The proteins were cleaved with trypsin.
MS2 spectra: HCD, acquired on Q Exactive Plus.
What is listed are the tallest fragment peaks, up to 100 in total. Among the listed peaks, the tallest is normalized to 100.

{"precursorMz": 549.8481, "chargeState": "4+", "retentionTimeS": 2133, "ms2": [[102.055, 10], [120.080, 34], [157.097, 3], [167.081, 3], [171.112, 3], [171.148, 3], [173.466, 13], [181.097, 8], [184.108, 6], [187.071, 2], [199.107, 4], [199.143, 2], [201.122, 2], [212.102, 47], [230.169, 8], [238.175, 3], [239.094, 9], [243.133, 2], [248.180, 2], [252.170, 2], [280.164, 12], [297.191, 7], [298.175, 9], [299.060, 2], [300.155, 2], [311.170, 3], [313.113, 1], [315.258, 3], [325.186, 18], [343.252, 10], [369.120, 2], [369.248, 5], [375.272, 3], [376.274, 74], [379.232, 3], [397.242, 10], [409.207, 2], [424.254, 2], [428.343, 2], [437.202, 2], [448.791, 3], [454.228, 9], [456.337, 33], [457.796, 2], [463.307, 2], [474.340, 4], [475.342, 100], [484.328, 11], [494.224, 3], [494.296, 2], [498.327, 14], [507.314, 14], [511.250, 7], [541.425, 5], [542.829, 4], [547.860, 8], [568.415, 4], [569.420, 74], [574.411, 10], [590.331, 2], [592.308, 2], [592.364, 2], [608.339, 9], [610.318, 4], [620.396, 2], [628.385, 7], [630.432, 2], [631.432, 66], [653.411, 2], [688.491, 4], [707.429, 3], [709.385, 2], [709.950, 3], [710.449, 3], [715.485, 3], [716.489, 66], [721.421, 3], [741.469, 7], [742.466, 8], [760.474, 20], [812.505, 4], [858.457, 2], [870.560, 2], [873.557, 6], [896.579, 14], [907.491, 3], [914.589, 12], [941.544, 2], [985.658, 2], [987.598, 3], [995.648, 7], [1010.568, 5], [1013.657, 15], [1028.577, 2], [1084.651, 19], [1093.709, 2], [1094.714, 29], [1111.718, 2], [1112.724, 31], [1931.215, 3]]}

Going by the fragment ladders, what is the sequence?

The precursor, m/z 549.8481 with charge state 4+, has neutral mass 2195.363 Da.

y ions read from the C-terminal end; the starting point is water plus a proton (19.018):
y1 376.274: +357.256 = K(+229.16)
y2 475.342: +99.068 = V
y3 574.411: +99.069 = V
y4 631.432: +57.021 = G
y5 760.474: +129.042 = E
y6 873.557: +113.083 = L/I
y7 987.598: +114.041 = N
y8 1084.651: +97.053 = P
Interval from the last y ion to the full peptide (MH+): 1111.72 = a gap, left open

With a proton (1.007) as the starting point, the b ladder from the N-terminus reads:
b1 343.252: +342.245 = L/I with the terminal +229.16
b2 456.337: +113.085 = L/I
b3 569.420: +113.083 = L/I
b4 716.489: +147.069 = F
b6 914.589: +198.100 = a gap (could be P + T, in either order)
b7 1013.657: +99.068 = V
b8 1112.724: +99.067 = V

Reading, N- to C-terminus: (tmt)-LLLF(198.100 Da)VVPNLEGVVK(tmt) (unresolved stretches are given as masses). Mass does not tell L from I, so L stands for either.

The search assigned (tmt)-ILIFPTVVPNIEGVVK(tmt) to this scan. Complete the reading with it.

198.100 = PT (calculated 198.100)
The peptide's calculated mass is 2195.370 Da.

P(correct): 99%
Fragment assignments: E immonium = 102.055 | F immonium = 120.080 | GV internal = 157.097 | PT-CO internal = 171.112 | VV-CO internal = 171.148 | PT-H2O internal = 181.097 | PN-CO internal = 184.108 | EG internal = 187.071 | PT internal = 199.107 | VV internal = 199.143 | TV internal = 201.122 | PN internal = 212.102 | intact tag = 230.169 | y2 2+ = 238.175 | IE internal = 243.133 | PTV-H2O internal = 280.164 | PTV internal = 298.175 | IEG internal = 300.155 | VPN internal = 311.170 | a1 = 315.258 | PNI internal = 325.186 | b1 = 343.252 | y1 = 376.274 | PTVV internal = 397.242 | VPNI internal = 424.254 | a2 = 428.343 | PNIE internal = 454.228 | b2 = 456.337 | y2 = 475.342 | PTVVP internal = 494.296 | PNIEG internal = 511.250 | a3 = 541.425 | y8 2+ = 542.829 | b3 = 569.420 | y3 = 574.411 | y9 2+ = 592.364 | PTVVPN internal = 608.339 | PNIEGV internal = 610.318 | y4 = 631.432 | a4 = 688.491 | b4 = 716.489 | y5-H2O = 742.466 | y5 = 760.474 | y6 = 873.557 | b6-H2O = 896.579 | b6 = 914.589 | a7 = 985.658 | y7 = 987.598 | b7-H2O = 995.648 | b7 = 1013.657 | y8 = 1084.651 | b8-H2O = 1094.714 | b8 = 1112.724
Probable second peptide in the scan: (tmt)-GLVEIAESIMK(tmt)/3 at m/z 550.00, with y2 = 507.314 | y3 = 620.396 | b4 = 628.385 | y4 = 707.429 | b5 = 741.469 | b6 = 812.505 | b7 = 941.544 | b8 = 1028.577